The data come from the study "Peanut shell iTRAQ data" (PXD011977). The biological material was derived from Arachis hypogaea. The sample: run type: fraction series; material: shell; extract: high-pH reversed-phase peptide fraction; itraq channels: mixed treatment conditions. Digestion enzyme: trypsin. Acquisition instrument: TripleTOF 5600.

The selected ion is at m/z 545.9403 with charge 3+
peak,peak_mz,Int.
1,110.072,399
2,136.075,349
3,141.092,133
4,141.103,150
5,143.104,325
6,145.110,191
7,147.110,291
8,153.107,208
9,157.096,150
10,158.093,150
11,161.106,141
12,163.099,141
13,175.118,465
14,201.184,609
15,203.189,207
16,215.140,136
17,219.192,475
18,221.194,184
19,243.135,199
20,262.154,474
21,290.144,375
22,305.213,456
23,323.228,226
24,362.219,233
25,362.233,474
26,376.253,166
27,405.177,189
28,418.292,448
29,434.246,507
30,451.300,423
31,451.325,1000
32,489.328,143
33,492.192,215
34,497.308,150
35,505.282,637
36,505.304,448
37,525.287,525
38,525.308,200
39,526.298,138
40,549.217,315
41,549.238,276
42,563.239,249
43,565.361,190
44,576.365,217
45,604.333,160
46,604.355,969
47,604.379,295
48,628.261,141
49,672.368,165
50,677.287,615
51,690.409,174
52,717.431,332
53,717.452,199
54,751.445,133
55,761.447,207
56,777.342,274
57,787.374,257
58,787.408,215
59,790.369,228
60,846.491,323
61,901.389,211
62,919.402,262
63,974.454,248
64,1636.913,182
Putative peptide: [iTRAQ8plex]-EAVLELNASDDR (high)
Mods: an iTRAQ 8-plex tag on the N-terminus; Elemental formula: C61[13C]7H114N19[15N]O26; Monoisotopic mass: 1634.8418 Da; Matched intensity: 26%; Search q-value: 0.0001; Residues the ladder does not order: E1-V3, A8-S9
Fragment matches: 158.093: y1-NH3; 175.118: y1; 290.144: y2; 305.213: cleaved tag; 405.177: y3; 563.239: y5; 576.365: a3; 604.355: b3; 677.287: y6; 717.452: b4; 790.369: y7; 846.491: b5; 901.389: y8-H2O; 919.402: y8